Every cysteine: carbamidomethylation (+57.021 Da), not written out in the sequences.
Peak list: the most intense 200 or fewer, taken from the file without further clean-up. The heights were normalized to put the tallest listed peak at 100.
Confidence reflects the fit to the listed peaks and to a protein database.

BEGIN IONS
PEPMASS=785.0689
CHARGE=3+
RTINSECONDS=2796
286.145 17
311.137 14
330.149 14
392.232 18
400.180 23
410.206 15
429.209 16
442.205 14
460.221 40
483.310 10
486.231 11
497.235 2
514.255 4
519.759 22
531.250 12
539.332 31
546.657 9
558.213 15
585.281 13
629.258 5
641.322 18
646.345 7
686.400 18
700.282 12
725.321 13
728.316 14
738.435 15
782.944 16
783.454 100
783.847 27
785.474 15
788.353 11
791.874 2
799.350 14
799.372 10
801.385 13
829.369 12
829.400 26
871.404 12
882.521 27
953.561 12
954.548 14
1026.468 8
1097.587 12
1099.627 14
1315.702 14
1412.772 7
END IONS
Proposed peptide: VADAAADGGAAAPFAGSAVPFGPPLR
ID confidence: fairly high
Other contenders: nothing close
Theoretical neutral mass: 2352.1862 Da | Precursor error: -0.6 ppm | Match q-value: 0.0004 | Protein's organism: Chlamydomonas reinhardtii | Residues whose order the peaks leave open: V1-D3, A4-G9, F14-S17, G22-R26
Ion assignments: y5 539.332 | y6 686.400 | y7 783.454 | y7^2 392.232 | y8 882.521 | y9 953.561 | y13 1315.702 | y14 1412.772 | b3 286.145 | b9 728.316 | b10 799.350 | b5-18 410.206 | internal PFAGS 460.221

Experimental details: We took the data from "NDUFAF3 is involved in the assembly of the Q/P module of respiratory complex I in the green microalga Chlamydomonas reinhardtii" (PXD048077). Taxonomy: Chlamydomonas reinhardtii. The sample: material: purified mitochondria; extract: immunoprecipitation eluate. Protease used: trypsin. The instrument was Q Exactive.